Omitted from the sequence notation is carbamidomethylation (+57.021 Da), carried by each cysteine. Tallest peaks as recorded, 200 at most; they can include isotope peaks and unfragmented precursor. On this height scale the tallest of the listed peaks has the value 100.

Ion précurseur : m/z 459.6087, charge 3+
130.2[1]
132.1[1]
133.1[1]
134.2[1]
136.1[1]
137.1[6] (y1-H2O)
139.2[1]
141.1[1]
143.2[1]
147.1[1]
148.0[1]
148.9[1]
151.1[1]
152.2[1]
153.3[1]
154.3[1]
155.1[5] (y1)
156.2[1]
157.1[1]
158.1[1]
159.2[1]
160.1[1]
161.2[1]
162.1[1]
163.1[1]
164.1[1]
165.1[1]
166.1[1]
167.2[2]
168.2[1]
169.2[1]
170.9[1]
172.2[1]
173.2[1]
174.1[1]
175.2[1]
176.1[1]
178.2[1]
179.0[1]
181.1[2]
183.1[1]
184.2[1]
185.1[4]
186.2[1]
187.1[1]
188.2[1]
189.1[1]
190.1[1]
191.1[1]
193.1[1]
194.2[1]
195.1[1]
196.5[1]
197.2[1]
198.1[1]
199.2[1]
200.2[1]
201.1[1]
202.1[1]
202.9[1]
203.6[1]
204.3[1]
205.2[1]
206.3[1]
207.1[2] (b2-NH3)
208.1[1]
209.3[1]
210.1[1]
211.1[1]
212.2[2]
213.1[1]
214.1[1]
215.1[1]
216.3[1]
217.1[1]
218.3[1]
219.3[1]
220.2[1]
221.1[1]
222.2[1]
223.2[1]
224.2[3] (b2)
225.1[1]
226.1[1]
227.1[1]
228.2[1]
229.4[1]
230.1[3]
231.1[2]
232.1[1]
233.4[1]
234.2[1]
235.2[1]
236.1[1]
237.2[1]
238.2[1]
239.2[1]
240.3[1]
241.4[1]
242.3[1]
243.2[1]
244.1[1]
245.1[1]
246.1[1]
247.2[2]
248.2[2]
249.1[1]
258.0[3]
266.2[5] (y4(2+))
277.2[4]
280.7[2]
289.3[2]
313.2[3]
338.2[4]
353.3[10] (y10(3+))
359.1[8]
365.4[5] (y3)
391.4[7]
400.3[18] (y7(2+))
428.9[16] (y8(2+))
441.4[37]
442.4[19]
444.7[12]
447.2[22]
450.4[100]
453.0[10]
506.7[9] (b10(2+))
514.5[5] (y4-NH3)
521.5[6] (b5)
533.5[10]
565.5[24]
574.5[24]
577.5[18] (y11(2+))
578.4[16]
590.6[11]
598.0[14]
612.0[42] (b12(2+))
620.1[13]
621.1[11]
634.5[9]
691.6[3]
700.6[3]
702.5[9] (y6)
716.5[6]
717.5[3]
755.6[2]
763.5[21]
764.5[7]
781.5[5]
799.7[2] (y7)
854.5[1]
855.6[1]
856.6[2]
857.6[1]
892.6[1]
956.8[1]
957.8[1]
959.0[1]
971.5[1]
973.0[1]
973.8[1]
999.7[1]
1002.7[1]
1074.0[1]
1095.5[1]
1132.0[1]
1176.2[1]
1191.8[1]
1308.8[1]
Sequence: GR(+10)PVTGPGNR(+10)PLK(+8) (almost certain)
Modifications: a heavy SILAC label on R2, a heavy SILAC label on R10 and a heavy SILAC label on K13 | Precursor error: +0.0 ppm | Share of listed intensity explained: 25% | Neutral mass: 1375.804 Da

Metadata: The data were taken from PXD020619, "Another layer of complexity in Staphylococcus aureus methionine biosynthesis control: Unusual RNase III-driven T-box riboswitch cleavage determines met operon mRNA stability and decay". Species of origin: Staphylococcus aureus subsp. aureus str. Newman. Proteins were proteolysed with trypsin. The fragment scans are low resolution (about ±0.5 m/z).